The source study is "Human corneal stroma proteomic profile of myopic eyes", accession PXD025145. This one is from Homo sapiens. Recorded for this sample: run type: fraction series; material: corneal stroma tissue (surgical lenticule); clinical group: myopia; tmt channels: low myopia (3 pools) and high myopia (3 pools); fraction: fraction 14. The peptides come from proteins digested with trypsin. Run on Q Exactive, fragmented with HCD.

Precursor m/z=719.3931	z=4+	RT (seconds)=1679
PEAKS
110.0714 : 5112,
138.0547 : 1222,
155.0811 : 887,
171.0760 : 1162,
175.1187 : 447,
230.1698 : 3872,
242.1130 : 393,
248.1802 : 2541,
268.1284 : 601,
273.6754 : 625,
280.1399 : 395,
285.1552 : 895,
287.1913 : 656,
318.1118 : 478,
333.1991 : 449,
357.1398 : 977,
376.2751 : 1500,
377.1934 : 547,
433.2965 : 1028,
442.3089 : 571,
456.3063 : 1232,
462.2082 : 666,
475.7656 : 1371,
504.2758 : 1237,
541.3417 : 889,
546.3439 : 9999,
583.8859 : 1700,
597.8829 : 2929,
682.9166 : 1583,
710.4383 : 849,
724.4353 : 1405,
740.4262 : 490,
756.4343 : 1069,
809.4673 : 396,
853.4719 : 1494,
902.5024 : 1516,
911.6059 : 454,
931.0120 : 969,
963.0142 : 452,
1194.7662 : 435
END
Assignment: (tmt)-GPLGK(tmt)P(ox)GLP(ox)GM(ox)P(ox)GADGPP(ox)GHP(ox)GK(tmt) [medium]
Neutral mass: 2873.543 Da
Assigned peaks:
  376.2751 y1 +K(tmt)
  433.2965 y2 +G
  546.3439 y3 +P(ox)
  273.6754 y3++
  740.4262 y5 +GH
  853.4719 y6 +P(ox)
  475.7656 y7++ +P
  504.2758 y8++ +G
  287.1913 b1 +(tmt)-G
  911.6059 b5
  456.3063 b5++
  541.3417 b7++ +P(ox)G
  1194.7662 b8 +L
  597.8829 b8++
  682.9166 b10++ +P(ox)G
  756.4343 b11++ +M(ox)
  963.0142 b16++
  155.0811 int. GP
  171.0760 int. P(ox)G
  242.1130 int. P(ox)GA
  268.1284 int. GPP(ox)
  318.1118 int. P(ox)GM(ox)
  357.1398 int. P(ox)GAD
  110.0714 imm(H)
  230.1698 tag ion